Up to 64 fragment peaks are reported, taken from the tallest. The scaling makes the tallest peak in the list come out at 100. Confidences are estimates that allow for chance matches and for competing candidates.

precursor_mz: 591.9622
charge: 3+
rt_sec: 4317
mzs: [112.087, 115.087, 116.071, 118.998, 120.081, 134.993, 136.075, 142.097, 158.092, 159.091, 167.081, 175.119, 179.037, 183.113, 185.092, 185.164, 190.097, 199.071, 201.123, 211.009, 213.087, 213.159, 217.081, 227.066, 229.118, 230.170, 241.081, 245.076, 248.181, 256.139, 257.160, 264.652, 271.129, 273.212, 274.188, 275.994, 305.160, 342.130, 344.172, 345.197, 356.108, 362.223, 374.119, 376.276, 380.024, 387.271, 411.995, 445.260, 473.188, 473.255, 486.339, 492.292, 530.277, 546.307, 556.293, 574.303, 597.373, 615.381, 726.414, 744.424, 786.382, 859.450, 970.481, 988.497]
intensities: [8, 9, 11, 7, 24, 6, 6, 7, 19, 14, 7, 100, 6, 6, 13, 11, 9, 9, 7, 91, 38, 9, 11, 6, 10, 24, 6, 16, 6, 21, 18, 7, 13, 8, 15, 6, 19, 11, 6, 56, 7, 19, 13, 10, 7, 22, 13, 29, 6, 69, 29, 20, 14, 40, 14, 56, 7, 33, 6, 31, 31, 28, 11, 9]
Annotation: y1 +R at 175.119 | y2 +V at 274.188 | y3 +I at 387.271 | y4 +V at 486.339 | y5 +E at 615.381 | y6 +E at 744.424 | y7 +N(+0.98) at 859.450 | y8 +E at 988.497 | b1 +(+229.16)-D at 345.197 | b2 +Q at 473.255 | b3 +T at 574.303 | b5 +PD at 786.382 | y1-17 at 158.092 | y2-17 at 257.160 | y5-18 at 597.373 | y6-18 at 726.414 | y8-18 at 970.481 | b3-18 at 556.293 | a2 at 445.260 | a3 at 546.307 | internal PD-28 at 185.092 | internal VI-28 at 185.164 | internal EV-28 at 201.123 | internal PD at 213.087 | internal VI at 213.159 | internal DE-28 at 217.081 | internal DE-18 at 227.066 | internal EV at 229.118 | internal DE at 245.076 | internal PDE at 342.130 | internal EN(+0.98)E-18 at 356.108 | internal EN(+0.98)E at 374.119 | internal N(+0.98)EEV at 473.188 | immonium R-17 at 112.087 | intact tag at 230.170
Peptide: (+229.16)-DQTPDEN(+0.98)EEVIVR (confidence 0.99)
Elemental formula: C71[13C]4H121N18[15N]O30
Precursor error: +0.9 ppm
Source protein: Insulin-like growth factor 2 mRNA-binding protein 2 (IGF2BP2, Q9Y6M1)
Position in protein: 548-560
Species: Homo sapiens
Order not fixed by the main ion series: P4-D5

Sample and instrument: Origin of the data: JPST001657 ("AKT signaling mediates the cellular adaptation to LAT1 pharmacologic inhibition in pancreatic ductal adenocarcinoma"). The sample originates from Homo sapiens. Conditions of this sample: strain: MIA PaCa-2; material: cells. Peptides were generated by digestion with trypsin. Instrument for these spectra: Q Exactive.